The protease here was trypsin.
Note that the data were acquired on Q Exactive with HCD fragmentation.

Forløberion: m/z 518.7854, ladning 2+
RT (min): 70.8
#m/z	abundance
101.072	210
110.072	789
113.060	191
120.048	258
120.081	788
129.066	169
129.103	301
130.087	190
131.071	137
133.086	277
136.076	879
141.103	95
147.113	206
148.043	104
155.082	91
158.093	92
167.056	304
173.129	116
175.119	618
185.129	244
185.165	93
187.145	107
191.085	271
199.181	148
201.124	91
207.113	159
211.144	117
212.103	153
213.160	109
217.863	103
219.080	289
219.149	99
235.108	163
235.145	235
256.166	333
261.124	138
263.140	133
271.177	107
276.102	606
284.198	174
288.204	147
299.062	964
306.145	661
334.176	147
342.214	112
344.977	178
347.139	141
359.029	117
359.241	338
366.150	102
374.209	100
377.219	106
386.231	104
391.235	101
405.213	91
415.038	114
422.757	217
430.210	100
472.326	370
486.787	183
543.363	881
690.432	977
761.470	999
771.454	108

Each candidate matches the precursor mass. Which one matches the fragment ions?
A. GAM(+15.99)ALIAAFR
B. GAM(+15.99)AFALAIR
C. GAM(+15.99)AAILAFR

Choice B, GAM(+15.99)AFALAIR. Matched b and y ions stand at 6 for A, 10 for B and 6 for C.

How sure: confident
Identified fragments: 761.470 = y7, 690.432 = y6, 543.363 = y5, 120.081 = immonium F, 175.119 = y1, 276.102 = b3, 472.326 = y4, 359.241 = y3, 256.166 = internal ALA, 101.072 = a2, 486.787 = precursor-CH4SO(2+), 129.066 = b2, 212.103 = b3-CH4SO, 288.204 = y2, 347.139 = b4, 342.214 = y3-NH3, 271.177 = y2-NH3, 366.150 = internal M(+15.99)AF, 430.210 = b5-CH4SO, 158.093 = y1-NH3